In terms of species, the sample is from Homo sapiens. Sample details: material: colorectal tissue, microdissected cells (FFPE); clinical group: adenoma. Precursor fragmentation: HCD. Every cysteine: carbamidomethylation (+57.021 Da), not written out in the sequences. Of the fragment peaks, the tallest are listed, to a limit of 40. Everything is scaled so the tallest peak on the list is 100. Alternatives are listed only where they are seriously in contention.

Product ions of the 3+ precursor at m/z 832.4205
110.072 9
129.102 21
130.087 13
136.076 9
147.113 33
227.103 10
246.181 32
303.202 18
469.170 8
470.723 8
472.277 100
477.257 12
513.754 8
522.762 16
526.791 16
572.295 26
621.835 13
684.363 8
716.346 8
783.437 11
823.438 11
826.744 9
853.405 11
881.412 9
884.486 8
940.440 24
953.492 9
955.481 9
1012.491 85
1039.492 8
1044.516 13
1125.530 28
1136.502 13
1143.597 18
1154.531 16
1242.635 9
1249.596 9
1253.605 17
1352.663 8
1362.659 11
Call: ISRTPEVTCVVVDVSHEDPEVK
Probability: 0.99
PTMs: only the fixed ones
Formula: C106H175N29O38S
Share of listed intensity explained: 80%
Backbone bonds with an ion: 13 of 21
Measured neutral mass: 2494.240 Da
Ion assignments:
y_1	147.11
y_2	246.18
y_4	472.28
y_6	716.35
y_7	853.41
y_8	940.44
y_8 2+	470.72
y_10	1154.53
y_11	1253.61
y_12	1352.66
b_6	684.36
b_7	783.44
b_8	884.49
b_9	1044.52
b_9 2+	522.76
b_10	1143.60
b_10 2+	572.30
b_11 2+	621.84
b_18 2+	1012.49
b_20 2+	1125.53
y_1-H2O	129.10
y_1-NH3	130.09
b_9-H2O 2+	513.75
parent-NH3 3+	826.74
int(PE)	227.10
int(SHED)	469.17
imm. H	110.07